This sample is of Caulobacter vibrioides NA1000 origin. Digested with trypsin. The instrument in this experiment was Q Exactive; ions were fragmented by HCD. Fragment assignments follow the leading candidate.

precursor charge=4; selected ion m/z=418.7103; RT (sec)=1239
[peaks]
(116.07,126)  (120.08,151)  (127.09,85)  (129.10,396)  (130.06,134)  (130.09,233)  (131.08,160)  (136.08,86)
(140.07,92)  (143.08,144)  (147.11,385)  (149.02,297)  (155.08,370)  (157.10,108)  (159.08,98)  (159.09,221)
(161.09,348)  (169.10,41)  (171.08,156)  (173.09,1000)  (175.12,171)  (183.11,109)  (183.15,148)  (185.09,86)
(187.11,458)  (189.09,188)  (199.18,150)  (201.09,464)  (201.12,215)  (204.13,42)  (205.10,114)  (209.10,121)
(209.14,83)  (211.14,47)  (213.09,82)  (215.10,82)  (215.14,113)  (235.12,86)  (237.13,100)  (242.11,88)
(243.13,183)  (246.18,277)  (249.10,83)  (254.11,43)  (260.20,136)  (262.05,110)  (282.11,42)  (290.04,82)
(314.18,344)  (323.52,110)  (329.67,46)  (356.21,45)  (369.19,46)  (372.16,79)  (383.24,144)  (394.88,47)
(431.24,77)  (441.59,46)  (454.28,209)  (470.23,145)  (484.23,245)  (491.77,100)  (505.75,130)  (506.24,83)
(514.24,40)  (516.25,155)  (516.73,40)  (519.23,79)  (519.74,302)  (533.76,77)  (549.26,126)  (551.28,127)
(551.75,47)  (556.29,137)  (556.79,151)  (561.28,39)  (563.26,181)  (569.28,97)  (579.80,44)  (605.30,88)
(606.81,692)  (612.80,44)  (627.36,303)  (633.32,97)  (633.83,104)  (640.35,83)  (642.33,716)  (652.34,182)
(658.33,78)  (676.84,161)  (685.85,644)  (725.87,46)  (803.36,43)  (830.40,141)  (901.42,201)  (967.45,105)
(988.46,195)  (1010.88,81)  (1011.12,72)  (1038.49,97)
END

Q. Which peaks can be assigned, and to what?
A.
147.11  y1
246.18  y2
383.24  y3
454.28  y4
640.35  y5
491.77  y7++
556.29  y8++
606.81  y9++
642.33  y10++
685.85  y11++
201.09  b2
516.73  b9++
129.10  y1-H2O
130.09  y1-NH3
633.32  y10-H2O++
676.84  y11-H2O++
173.09  a2
159.09  Imm-W
556.79  y8++ isotope
633.83  y10-H2O++ isotope

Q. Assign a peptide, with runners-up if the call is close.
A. {"AETSATERWWAHVK": "confident"}